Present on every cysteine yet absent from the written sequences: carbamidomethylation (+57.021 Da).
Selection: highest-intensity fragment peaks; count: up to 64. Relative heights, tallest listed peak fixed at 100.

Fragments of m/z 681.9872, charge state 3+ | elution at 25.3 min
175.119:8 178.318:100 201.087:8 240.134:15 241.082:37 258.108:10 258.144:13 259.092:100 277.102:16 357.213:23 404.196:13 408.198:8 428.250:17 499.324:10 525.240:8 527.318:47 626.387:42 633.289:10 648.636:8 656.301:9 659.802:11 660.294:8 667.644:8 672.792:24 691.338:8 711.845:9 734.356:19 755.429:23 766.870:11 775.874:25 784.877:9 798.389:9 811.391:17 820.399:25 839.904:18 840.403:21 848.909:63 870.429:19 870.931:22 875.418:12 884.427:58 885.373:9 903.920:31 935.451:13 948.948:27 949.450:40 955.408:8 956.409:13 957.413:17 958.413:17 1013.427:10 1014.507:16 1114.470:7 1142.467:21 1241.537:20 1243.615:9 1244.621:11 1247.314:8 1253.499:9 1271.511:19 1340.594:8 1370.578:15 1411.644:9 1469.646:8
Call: KEVAVVEGSDTGAHSTAGAEE
Chance of being right: 99%
Modified residues: none; Calculated monoisotopic mass: 2042.9393 Da; Precursor error: +0.3 ppm; Intensity explained: 56%; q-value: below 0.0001; Residues the ladder does not order: K1-E2, G8-D10, T11-A13, H14-S15
What each peak is: 277.102: y2, 258.144: b2, 357.213: b3, 428.250: b4, 527.318: b5, 626.387: b6, 755.429: b7, 1014.507: b10, 1243.615: b13, 734.356: b15++, 784.877: b16++, 820.399: b17++, 848.909: b18++, 884.427: b19++, 948.948: b20++, 259.092: y2-H2O, 1271.511: y14-H2O, 240.134: b2-H2O, 775.874: b16-H2O++, 811.391: b17-H2O++, 839.904: b18-H2O++, 840.403: b18-NH3++, 875.418: b19-H2O++, 499.324: a5, 201.087: int AE, 258.108: int GAE, 949.450: b20++ M+1, 1244.621: b13 M+1

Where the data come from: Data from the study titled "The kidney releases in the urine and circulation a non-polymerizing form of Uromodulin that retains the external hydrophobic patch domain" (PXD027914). Experimental condition: organism: Homo sapiens; method: Orbitrap Fusion Lumos, trypsin digest, EThcD. Protease for the digest: trypsin. How were the ions fragmented? By HCD.